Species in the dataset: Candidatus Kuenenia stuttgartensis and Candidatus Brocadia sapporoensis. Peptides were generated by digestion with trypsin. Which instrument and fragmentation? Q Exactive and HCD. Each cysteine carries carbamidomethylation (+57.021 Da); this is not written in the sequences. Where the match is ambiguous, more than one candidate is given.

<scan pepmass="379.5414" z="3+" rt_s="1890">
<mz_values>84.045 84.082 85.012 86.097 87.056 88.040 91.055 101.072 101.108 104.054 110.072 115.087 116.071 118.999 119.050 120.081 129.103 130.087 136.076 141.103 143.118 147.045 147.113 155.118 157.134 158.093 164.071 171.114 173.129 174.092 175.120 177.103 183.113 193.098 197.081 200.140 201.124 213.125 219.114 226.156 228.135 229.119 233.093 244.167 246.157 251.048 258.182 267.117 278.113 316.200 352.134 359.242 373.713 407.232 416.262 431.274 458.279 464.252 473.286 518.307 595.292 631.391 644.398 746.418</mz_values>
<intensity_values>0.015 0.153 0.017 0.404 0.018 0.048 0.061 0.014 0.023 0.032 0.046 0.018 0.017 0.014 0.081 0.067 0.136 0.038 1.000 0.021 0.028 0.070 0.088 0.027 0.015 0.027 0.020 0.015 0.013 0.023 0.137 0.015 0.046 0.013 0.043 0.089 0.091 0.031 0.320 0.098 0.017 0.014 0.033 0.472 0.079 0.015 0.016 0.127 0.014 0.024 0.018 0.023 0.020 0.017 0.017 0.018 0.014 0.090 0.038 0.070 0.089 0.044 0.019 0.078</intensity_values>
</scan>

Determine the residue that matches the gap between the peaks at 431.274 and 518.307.
Peak-to-peak difference 87.033; matches serine (S), residue mass 87.032.

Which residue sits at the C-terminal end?
R = arginine.

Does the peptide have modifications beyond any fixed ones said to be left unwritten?
No.

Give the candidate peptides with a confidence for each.
YNIDLSQKR
Match confidence: confident, 99%
Other possibilities: none found

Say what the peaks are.
imm Q-NH3	84.05
imm K-NH3	84.08
imm L/I	86.10
imm N	87.06
imm D	88.04
imm Q	101.07
imm K	101.11
imm Y	136.08
y1-NH3	158.09
y1	175.12
b2	278.11
y5 2+	316.20
y6 2+	373.71
y3	431.27
y4	518.31
y5	631.39
y6	746.42

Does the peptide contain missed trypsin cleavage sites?
1, C-terminal to K8.

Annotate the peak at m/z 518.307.
The ion y4 gives the peak at m/z 518.307; it corresponds to the last 4 residues (SQKR), charge 1+.

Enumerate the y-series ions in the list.
y1, y3, y4, y5 and y6.